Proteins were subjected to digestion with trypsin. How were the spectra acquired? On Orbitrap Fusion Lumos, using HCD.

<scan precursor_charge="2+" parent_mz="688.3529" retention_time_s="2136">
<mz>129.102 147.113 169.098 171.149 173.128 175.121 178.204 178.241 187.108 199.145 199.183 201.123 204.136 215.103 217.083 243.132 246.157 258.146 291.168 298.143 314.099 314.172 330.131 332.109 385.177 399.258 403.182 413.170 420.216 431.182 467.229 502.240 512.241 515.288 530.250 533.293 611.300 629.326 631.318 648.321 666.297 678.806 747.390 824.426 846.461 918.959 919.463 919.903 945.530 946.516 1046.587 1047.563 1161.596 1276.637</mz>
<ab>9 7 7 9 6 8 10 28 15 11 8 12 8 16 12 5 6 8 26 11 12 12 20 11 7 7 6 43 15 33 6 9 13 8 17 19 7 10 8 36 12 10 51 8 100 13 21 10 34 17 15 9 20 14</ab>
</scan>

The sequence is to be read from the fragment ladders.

The 2+ precursor at m/z 688.3529 corresponds to a neutral mass of 1374.691 Da.

Start at 19.018 (water plus a proton) and follow the y series from the C-terminus:
y1 147.113: +128.095 = K
y2 204.136: +57.023 = G
y3 291.168: +87.032 = S
y4 420.216: +129.048 = E
y5 533.293: +113.077 = L/I
y6 648.321: +115.028 = D
y7 747.390: +99.069 = V
y8 846.461: +99.071 = V
y9 945.530: +99.069 = V
y10 1046.587: +101.057 = T
y11 1161.596: +115.009 = D
y12 1276.637: +115.041 = D
Step from the final y ion to the whole peptide (MH+): 99.06 = V

b series, read from the N-terminus, beginning at a proton (1.007):
b2 215.103: +214.096 = tentatively D + V, order unknown
b3 330.131: +115.028 = D
b4 431.182: +101.051 = T
b5 530.250: +99.068 = V
b6 629.326: +99.076 = V

Matched peptide: VDDTVVVDIESGK. Calculated mass: 1374.688 Da. The ladders do not distinguish L from I.

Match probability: 99%
What each peak is: 129.102 -> y1-H2O; 147.113 -> y1; 171.149 -> internal-VV-CO; 173.128 -> internal-TV-CO; 187.108 -> a2; 199.145 -> internal-VV; 201.123 -> internal-TV; 204.136 -> y2; 215.103 -> b2; 217.083 -> internal-DT; 291.168 -> y3; 314.099 -> internal-DDT-H2O; 314.172 -> internal-VVD; 330.131 -> b3; 332.109 -> internal-DDT; 403.182 -> y4-NH3; 413.170 -> b4-H2O; 420.216 -> y4; 431.182 -> b4; 512.241 -> b5-H2O; 515.288 -> y5-H2O; 530.250 -> b5; 533.293 -> y5; 611.300 -> b6-H2O; 629.326 -> b6; 648.321 -> y6; 747.390 -> y7; 846.461 -> y8; 945.530 -> y9; 1046.587 -> y10; 1161.596 -> y11; 1276.637 -> y12